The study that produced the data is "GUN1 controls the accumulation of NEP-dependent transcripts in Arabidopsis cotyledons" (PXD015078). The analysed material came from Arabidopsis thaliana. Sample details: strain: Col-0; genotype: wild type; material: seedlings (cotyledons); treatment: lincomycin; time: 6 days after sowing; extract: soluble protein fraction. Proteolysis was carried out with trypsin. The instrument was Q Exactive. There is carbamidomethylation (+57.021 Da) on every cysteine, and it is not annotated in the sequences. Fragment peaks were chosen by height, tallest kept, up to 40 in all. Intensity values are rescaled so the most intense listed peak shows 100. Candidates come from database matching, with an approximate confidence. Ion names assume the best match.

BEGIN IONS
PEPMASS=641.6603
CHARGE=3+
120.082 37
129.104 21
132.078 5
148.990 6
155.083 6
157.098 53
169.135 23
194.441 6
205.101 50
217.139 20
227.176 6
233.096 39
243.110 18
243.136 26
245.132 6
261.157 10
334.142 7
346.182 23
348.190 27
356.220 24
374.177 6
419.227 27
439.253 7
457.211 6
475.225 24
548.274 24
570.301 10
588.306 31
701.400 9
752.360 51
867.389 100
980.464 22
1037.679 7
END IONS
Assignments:
y2 +NK	261.157
y3 +S	348.190
y4 +A	419.227
y5 +E	548.274
y7 +GF	752.360
y8 +D	867.389
y9 +L	980.464
b2 +TM	233.096
b3 +L	346.182
b4 +E	475.225
b5 +L	588.306
b6 +L	701.400
y1-H2O	129.104
b4-H2O	457.211
b5-H2O	570.301
a2	205.101
internal ML-CO	217.139
internal LL	227.176
internal NQ	243.110
internal LE	243.136
internal ML	245.132
internal GFE	334.142
internal LEL	356.220
internal MLE	374.177
F immonium	120.082
Peptide candidates:
1) TMLELLNQLDGFEASNK, near certain
Modified residues: none | Matched intensity: 85% | Bond coverage: 12 of 16 | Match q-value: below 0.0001 | Precursor neutral mass: 1921.959 Da | Order not fixed by the main ion series: T1-M2, N7-Q8, G11-F12, N16-K17